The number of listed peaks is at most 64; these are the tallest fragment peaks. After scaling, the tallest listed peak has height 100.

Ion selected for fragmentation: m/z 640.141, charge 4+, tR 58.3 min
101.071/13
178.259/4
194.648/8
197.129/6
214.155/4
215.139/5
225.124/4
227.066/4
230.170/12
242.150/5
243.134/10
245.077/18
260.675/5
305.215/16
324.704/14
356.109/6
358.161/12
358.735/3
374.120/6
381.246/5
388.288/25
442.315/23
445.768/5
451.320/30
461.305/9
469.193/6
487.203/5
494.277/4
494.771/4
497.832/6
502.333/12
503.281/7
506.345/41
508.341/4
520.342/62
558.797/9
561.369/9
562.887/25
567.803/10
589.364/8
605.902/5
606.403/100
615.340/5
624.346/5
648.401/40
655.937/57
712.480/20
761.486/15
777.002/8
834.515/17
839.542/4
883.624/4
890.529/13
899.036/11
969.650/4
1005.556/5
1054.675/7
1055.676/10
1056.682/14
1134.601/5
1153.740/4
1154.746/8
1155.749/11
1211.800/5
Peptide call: SK[TMTpro]QLEDELVSLQK[TMTpro]K[TMTpro]
ID confidence: 99%
Formula: C95[13C]21H200N22[15N]6O34
Calculated mass: 2556.5308 Da
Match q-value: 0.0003
From protein: Tropomyosin alpha-1 chain (Tpm1, P58771)
Residues: 36-49
Organism: Mus musculus
Residues the ladder does not order: S1-K2
Interpreted peaks: {"Q immonium": 101.07, "int QL-CO": 214.16, "int LE-CO": 215.14, "int LE-H2O": 225.12, "int ED-H2O": 227.07, "int QL": 242.15, "int LE": 243.13, "int ED": 245.08, "b2++": 260.68, "whole tag": 305.22, "b3++": 324.70, "int EDE-H2O": 356.11, "int LED": 358.16, "int EDE": 374.12, "b4++": 381.25, "y2++": 442.32, "b5++": 445.77, "y1": 451.32, "int LEDE": 487.20, "b6-H2O++": 494.28, "b6-NH3++": 494.77, "y3-NH3++": 497.83, "b2-H2O": 502.33, "b6++": 503.28, "y3++": 506.35, "b2": 520.34, "b7-H2O++": 558.80, "int K[TMTpro]Q": 561.37, "y4++": 562.89, "b7++": 567.80, "y5++": 606.40, "b8-H2O++": 615.34, "b8++": 624.35, "b3": 648.40, "y6++": 655.94, "y7++": 712.48, "b4": 761.49, "y8++": 777.00, "y9++": 834.52, "y2": 883.62, "b5": 890.53, "y10++": 899.04, "b6": 1005.56, "b7": 1134.60, "y5": 1211.80}

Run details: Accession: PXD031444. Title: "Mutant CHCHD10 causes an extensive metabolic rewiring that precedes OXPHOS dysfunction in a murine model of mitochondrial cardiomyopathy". The analysed material came from Mus musculus. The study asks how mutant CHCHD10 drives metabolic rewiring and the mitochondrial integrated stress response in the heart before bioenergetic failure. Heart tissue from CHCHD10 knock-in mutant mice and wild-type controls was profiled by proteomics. The digesting enzyme was trypsin. Recorded with HCD fragmentation (instrument: Orbitrap Fusion Lumos).